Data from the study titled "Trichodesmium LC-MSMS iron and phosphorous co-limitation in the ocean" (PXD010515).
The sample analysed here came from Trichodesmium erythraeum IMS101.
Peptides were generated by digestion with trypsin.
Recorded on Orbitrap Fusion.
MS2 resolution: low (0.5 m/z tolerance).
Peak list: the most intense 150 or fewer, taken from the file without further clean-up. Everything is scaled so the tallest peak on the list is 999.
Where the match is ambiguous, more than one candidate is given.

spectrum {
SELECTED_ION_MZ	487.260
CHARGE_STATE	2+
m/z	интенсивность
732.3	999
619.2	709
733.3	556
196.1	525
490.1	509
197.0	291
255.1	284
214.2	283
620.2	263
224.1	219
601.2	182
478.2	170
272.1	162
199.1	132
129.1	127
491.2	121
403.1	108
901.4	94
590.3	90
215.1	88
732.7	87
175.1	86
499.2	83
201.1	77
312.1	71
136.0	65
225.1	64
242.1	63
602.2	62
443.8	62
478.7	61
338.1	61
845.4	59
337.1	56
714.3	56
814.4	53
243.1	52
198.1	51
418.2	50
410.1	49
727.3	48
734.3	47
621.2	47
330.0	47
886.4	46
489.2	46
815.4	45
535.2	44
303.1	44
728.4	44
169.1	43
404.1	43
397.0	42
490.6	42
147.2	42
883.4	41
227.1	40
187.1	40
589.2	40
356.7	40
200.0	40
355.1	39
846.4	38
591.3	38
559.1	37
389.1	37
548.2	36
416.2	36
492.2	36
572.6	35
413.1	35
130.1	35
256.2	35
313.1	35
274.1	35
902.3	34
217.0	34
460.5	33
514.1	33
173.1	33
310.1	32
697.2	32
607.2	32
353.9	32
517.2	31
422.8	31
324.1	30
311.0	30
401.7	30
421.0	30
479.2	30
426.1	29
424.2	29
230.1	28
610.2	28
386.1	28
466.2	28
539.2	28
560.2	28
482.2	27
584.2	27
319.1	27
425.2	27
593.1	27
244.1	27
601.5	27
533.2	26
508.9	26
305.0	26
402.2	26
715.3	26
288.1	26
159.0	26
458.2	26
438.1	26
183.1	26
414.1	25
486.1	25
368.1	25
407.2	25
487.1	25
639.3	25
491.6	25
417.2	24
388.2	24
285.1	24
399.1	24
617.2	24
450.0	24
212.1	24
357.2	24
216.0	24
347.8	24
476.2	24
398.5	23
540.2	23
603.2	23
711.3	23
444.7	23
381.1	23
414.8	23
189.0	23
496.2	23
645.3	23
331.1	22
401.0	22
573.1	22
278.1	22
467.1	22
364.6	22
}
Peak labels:
175.1 → y1
272.1 → y2
403.1 → y3
490.1 → y4
619.2 → y5
732.3 → y6
845.4 → y7
242.1 → b2
255.1 → y2-NH3
601.2 → y5-H2O
714.3 → y6-H2O
224.1 → b2-H2O
337.1 → b3-H2O
338.1 → b3-NH3
466.2 → b4-H2O
214.2 → a2
478.2 → prec-H2O++
620.2 → y5 13C
846.4 → y7 13C
Shortlist:
  QIIESMPR [very high, 99%]
Mods: none
Molecular formula: C41H72N12O13S
Explained intensity: 41%
Bonds covered: 7 of 7
Organism: Trichodesmium erythraeum
Measured neutral mass: 972.505 Da